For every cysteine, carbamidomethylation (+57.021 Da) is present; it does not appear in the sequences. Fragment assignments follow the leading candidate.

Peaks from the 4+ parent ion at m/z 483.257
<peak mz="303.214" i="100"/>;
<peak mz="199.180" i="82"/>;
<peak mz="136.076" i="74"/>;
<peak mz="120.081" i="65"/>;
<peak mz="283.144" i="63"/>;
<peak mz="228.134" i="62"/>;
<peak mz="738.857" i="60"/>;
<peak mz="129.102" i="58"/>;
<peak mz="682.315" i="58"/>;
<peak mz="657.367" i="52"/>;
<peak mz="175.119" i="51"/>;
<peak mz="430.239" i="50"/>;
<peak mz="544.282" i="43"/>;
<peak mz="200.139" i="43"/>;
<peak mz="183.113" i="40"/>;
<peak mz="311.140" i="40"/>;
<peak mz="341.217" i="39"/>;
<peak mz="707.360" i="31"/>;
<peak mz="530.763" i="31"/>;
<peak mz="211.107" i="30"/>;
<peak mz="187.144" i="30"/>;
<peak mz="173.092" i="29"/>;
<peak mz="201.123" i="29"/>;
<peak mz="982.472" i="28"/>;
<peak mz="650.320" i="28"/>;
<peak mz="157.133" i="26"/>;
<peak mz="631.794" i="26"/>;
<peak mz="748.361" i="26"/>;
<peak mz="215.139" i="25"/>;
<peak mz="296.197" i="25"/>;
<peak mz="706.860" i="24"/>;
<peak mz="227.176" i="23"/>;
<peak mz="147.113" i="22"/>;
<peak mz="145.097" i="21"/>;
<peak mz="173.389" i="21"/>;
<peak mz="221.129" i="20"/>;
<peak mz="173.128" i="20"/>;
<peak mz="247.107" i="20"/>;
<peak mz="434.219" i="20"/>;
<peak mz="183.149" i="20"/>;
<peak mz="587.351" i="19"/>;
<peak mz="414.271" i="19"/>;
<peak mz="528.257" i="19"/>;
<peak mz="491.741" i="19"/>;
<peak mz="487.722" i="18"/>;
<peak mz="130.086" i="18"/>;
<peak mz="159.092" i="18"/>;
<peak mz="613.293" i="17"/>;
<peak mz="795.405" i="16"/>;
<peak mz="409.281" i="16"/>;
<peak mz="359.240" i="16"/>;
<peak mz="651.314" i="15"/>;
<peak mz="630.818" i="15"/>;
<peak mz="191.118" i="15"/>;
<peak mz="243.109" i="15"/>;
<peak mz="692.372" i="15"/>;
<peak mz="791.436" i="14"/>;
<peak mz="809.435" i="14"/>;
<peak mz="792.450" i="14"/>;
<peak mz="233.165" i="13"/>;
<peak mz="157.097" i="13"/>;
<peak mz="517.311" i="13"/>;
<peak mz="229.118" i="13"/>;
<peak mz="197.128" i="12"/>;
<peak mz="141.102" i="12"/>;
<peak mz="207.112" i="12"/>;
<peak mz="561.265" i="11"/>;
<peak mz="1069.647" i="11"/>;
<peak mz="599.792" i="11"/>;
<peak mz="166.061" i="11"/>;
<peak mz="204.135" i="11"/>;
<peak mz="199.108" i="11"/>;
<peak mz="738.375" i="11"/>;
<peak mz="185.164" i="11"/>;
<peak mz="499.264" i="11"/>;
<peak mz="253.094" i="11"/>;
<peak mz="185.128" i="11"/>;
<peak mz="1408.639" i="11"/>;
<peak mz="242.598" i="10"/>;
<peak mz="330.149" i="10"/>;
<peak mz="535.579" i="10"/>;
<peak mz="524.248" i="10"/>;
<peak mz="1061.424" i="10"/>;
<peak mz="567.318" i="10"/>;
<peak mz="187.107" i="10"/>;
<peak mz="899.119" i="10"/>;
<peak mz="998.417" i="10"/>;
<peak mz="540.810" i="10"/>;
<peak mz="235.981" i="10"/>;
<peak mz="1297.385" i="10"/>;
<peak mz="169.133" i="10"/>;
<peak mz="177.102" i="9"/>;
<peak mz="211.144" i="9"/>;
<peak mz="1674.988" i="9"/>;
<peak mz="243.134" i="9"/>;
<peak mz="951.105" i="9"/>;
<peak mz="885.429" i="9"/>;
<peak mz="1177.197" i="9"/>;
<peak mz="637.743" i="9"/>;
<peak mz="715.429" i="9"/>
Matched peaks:
mz,ion
175.12,y1
303.21,y2
517.31,y4
530.76,y9 2+
631.79,y11 2+
682.32,y12 2+
738.86,y13 2+
795.41,y14 2+
228.13,b2
341.22,b3
707.36,b13 2+
599.79,y11-CH4SO 2+
650.32,y12-CH4SO 2+
706.86,y13-CH4SO 2+
211.11,b2-NH3
200.14,a2
Leading candidate: LNLIITSDHGM[Oxidation]TTVDKR (99%)
Modifications: oxidation on M11
Elemental formula: C81H140N24O28S
Monoisotopic mass: 1928.9990 Da
Matched intensity: 27%
Neutral mass: 1928.999 Da
Stretches of unproven order: L1-N2, S7-D8, H9-T13, V14-D15

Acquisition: The digestion used trypsin. Data were collected with HCD fragmentation on Orbitrap Fusion.